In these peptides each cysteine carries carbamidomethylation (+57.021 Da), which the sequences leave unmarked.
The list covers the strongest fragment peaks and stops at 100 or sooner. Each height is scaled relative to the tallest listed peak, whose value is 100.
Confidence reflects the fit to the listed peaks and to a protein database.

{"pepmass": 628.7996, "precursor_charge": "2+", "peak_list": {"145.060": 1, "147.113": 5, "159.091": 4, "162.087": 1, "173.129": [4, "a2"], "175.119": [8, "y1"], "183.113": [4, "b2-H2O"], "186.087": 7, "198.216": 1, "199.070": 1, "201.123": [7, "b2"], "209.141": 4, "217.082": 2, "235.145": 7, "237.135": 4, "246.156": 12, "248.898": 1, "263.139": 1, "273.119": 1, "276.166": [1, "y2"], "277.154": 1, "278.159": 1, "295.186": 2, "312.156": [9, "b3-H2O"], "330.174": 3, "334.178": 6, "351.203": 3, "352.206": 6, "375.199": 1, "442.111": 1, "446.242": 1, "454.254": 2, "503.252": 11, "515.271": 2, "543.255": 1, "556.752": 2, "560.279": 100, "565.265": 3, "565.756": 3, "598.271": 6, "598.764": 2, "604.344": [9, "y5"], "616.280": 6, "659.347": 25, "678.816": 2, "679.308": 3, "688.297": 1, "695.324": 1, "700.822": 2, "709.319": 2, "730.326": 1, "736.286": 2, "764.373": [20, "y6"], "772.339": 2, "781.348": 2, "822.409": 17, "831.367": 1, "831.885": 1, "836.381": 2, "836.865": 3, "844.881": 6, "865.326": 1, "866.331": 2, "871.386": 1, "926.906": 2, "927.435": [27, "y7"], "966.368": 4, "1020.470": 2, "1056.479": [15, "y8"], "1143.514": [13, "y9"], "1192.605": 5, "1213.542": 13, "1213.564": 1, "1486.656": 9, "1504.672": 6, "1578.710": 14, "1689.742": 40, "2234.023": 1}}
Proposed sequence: LSEYCTNLTR [99%]
Share of listed intensity explained: 23%

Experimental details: The sample material stems from Caenorhabditis elegans. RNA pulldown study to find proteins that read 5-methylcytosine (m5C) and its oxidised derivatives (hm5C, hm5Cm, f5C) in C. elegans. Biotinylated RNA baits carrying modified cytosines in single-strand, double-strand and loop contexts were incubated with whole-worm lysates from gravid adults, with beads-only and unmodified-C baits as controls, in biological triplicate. The peptides result from digestion with trypsin. Spectrometer: Q Exactive. These are deconvoluted peaks, so an ion of higher charge, the precursor included, can appear at its 1+ m/z.